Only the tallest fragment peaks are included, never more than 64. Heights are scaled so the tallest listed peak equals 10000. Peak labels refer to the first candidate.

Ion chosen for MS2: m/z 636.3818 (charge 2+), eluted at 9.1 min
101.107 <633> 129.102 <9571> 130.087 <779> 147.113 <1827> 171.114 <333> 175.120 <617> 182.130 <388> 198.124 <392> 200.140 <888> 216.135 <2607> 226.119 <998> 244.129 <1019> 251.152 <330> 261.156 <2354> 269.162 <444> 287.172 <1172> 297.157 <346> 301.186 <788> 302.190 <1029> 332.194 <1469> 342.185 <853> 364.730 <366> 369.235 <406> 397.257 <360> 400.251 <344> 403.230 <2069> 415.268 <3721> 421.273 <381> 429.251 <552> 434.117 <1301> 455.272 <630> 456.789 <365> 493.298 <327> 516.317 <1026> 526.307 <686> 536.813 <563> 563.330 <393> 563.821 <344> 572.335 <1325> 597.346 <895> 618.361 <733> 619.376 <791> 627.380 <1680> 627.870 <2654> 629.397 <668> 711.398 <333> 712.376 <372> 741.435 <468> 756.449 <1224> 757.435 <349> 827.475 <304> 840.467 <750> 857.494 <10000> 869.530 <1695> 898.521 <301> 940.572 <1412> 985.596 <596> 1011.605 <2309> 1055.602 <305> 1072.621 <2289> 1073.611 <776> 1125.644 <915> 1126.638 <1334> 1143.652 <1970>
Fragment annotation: 101.107 [a1]; 129.102 [y1-H2O]; 130.087 [y1-NH3]; 147.113 [y1]; 182.130 [b2-H2O]; 198.124 [int. SK-H2O]; 200.140 [b2]; 216.135 [int. SK]; 244.129 [y2-NH3]; 261.156 [y2]; 269.162 [b3-H2O]; 287.172 [b3]; 332.194 [y3]; 342.185 [int. PMI]; 397.257 [b4-H2O]; 403.230 [y4]; 415.268 [b4]; 429.251 [y8 2+]; 455.272 [int. PMII]; 493.298 [y9 2+]; 516.317 [y5]; 526.307 [int. PMIIA]; 536.813 [y10 2+]; 563.330 [b11 2+]; 563.821 [y11-NH3 2+]; 572.335 [y11 2+]; 597.346 [int. PMIIAA]; 627.380 [parent-H2O 2+]; 627.870 [parent-NH3 2+]; 629.397 [y6]; 756.449 [b7]; 840.467 [y8-NH3]; 857.494 [y8]; 869.530 [b8]; 940.572 [b9]; 985.596 [y9]; 1011.605 [b10]; 1055.602 [y10-NH3]; 1072.621 [y10]; 1125.644 [b11]; 1126.638 [y11-NH3]; 1143.652 [y11]
Proposed peptide: KASKPMIIAANK
Confidence: 0.99
Runners-up: none
Theoretical neutral mass: 1270.7431 Da
Mass error: +4.7 ppm
Intensity explained: 85%
Backbone bonds with an ion: 10 of 11
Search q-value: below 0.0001
Species: Methanococcus maripaludis
Observed mass: 1270.749 Da
Residues whose order the peaks leave open: P5-M6

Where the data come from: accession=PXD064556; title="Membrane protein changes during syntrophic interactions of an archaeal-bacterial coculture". Species in the dataset: Nitratidesulfovibrio vulgaris str. Hildenborough and Methanococcus maripaludis S2. Recorded for this sample: treatment: monoculture; material: whole cells; medium: CCMA medium, anaerobic, 37 °C; time: stationary phase. Digestion: trypsin. Recorded with HCD fragmentation (instrument: Orbitrap Exploris 480).